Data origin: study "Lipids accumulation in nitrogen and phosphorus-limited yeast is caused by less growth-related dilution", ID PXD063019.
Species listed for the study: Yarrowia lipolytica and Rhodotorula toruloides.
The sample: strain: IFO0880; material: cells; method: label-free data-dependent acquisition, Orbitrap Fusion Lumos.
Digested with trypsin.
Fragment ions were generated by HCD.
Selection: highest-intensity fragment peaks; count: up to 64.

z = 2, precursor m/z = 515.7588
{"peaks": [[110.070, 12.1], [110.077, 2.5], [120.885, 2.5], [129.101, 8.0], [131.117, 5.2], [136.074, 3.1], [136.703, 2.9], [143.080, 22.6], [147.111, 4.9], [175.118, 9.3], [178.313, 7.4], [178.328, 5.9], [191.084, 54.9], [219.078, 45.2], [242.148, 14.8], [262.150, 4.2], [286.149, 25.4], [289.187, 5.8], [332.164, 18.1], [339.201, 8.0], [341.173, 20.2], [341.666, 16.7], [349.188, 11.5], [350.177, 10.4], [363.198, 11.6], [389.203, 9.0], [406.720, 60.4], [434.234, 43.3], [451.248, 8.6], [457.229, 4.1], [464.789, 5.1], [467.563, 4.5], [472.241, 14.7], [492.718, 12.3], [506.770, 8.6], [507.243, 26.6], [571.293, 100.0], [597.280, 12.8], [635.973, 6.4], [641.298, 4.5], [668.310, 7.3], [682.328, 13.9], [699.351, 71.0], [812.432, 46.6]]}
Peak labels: y1 +R (175.118), y2 +S (262.150), y3 +T (363.198), y4 +A (434.234), y5 +H (571.293), y5++ (286.149), y6 +Q (699.351), y6++ (350.177), y7 +L (812.432), y7++ (406.720), y8++ +M (472.241), b2 +SM (219.078), b3 +L (332.164), b5 +QH (597.280), b6 +A (668.310), y6-NH3 (682.328), y6-H2O++ (341.173), y6-NH3++ (341.666), a2 (191.084), prec-NH3++ (507.243), int(LQ) (242.148), immonium H (110.070)
Leading candidate: SMLQHATSR
Match confidence: 99%
PTMs: none
Monoisotopic mass: 1029.5026 Da
Explained intensity: 81%
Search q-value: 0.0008
Observed mass: 1029.503 Da